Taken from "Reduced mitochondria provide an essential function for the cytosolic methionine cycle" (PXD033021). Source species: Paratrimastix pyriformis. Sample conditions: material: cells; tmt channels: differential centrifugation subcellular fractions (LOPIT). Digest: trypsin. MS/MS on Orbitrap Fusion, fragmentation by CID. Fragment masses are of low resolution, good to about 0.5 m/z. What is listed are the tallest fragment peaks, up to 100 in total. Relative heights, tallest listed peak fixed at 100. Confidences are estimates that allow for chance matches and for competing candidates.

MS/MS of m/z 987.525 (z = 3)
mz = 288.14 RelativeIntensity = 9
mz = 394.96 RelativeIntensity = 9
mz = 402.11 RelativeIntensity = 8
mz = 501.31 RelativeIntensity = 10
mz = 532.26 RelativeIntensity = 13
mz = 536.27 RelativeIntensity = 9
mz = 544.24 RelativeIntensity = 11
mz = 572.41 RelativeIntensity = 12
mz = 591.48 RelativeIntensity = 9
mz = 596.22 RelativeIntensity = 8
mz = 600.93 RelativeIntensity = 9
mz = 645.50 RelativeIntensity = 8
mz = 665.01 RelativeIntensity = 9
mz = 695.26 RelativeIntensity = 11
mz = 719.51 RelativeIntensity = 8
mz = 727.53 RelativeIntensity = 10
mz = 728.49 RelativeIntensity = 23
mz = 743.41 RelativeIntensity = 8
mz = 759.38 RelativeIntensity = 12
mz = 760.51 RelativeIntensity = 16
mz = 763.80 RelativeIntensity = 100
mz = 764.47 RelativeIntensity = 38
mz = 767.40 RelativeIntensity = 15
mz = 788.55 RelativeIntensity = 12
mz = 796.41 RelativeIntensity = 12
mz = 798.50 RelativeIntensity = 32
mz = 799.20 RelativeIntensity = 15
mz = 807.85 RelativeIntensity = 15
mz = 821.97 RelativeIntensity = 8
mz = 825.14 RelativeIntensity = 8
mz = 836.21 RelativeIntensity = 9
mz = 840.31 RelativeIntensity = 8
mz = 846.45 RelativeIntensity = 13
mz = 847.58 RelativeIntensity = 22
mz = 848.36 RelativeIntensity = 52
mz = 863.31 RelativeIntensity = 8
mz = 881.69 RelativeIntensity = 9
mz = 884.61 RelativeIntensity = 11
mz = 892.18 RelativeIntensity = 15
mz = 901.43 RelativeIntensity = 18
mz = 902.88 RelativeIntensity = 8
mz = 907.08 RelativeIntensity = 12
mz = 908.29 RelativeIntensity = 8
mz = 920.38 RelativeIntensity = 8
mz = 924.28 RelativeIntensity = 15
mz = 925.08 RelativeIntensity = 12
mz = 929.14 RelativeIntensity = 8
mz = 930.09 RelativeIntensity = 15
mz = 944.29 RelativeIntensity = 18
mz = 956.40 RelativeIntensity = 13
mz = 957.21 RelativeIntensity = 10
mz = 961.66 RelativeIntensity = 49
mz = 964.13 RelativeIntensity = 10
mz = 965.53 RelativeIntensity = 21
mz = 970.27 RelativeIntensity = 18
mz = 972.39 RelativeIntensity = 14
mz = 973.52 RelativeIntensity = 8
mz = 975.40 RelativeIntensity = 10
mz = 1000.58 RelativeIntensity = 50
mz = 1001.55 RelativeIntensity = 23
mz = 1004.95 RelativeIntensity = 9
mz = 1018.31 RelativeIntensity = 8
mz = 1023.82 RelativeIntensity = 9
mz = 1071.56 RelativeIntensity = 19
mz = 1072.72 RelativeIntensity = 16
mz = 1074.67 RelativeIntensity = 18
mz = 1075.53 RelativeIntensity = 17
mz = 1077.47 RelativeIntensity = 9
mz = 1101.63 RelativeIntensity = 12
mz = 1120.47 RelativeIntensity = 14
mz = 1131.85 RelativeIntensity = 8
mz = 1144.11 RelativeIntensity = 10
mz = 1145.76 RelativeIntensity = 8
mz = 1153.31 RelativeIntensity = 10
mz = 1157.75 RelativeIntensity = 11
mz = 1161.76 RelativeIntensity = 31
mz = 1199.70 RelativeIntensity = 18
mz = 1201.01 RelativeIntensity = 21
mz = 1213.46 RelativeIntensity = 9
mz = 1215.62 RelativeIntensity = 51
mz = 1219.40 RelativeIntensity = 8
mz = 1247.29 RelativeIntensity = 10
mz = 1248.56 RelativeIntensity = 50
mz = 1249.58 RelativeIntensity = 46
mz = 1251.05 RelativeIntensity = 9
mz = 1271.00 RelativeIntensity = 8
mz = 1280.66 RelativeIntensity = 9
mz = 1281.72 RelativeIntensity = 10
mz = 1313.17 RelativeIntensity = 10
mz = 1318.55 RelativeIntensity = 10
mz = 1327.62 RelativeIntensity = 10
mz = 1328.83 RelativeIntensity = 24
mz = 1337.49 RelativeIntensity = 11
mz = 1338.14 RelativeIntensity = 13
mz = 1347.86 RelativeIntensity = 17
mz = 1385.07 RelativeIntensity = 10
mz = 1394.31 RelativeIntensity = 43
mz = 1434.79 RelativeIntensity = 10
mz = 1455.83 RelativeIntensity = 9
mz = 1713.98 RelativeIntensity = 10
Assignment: [TMT6plex]-GDAVSELVAQQQASVSSLDSNLMLLR - 0.99
Modifications: a TMT 6/10/11-plex tag on the N-terminus | Explained intensity: 43% | Bonds covered: 20 of 25 | Protein: RNA polymerase II-associated protein 1 (PAPYR_1749, A0ABQ8UR95) | Residues: 1054-1079 | Order not fixed by the main ion series: A3-V4, S5-E6, V8-A9, M23-L24, L25-R26
Peak assignments: 763.80 = b13^2+, 848.36 = b15-H2O^2+, 1000.58 = b8 or b18^2+, 1248.56 = y11, 961.66 = y8, 1249.58 = y11 iso1, 798.50 = b14-H2O^2+, 1161.76 = y10, 1071.56 = b9, 944.29 = b17^2+, 901.43 = b7, 1199.70 = b10, 1074.67 = y9, 1347.86 = y12, 1072.72 = b9 iso1, 532.26 = y4, 846.45 = y7, 1338.14 = y25^2+, 759.38 = y6, 572.41 = b4, 788.55 = b6, 1101.63 = b20^2+, 1327.62 = b11, 1434.79 = y13, 1280.66 = b23^2+ or y24^2+, 288.14 = y2, 881.69 = y16^2+, 1455.83 = b12, 402.11 = b2, 645.50 = y5